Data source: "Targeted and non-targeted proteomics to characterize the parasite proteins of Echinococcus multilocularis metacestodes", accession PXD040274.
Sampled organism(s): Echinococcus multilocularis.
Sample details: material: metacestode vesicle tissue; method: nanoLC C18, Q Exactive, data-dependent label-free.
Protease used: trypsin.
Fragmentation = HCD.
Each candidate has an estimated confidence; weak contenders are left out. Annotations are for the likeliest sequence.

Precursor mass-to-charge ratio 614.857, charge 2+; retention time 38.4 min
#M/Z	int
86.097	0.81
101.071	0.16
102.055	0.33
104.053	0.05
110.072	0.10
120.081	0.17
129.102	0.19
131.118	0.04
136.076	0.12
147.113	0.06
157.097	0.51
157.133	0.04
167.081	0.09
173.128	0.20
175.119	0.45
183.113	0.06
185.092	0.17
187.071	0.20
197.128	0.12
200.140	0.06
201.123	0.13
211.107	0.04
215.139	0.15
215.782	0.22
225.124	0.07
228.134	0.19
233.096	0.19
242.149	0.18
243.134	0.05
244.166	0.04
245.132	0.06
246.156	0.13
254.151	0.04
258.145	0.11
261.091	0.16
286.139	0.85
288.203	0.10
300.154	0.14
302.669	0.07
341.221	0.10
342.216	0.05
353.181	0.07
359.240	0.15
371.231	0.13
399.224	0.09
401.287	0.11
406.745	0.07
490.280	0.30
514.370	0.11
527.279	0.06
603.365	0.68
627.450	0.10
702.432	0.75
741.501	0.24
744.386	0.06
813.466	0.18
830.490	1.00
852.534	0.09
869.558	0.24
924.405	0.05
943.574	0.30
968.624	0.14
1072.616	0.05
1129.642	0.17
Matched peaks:
830.490 → y7
286.139 → b3
86.097 → imm. L/I
702.432 → y6
603.365 → y5
157.097 → b2
175.119 → y1
102.055 → imm. E
943.574 → y8
490.280 → y4
187.071 → int. GE
129.102 → a2
228.134 → int. QV
242.149 → int. IQ
813.466 → y7-NH3
1129.642 → y10
101.071 → imm. Q
215.139 → int. EI-CO
359.240 → y3
300.154 → int. GEI
246.156 → y2
371.231 → a4
258.145 → a3
399.224 → b4
225.124 → int. EI-H2O
200.140 → int. QV-CO
245.132 → int. LM
527.279 → b5
1072.616 → y9
243.134 → int. EI
104.053 → imm. M
342.216 → y3-NH3
Plausible peptides:
* VGEIQVLMLAR: secure
Modified residues: none; Chemical formula: C54H97N15O15S; Cleavages seen: 10 of 10; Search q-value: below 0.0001; Neutral mass: 1227.699 Da; Stretches of unproven order: none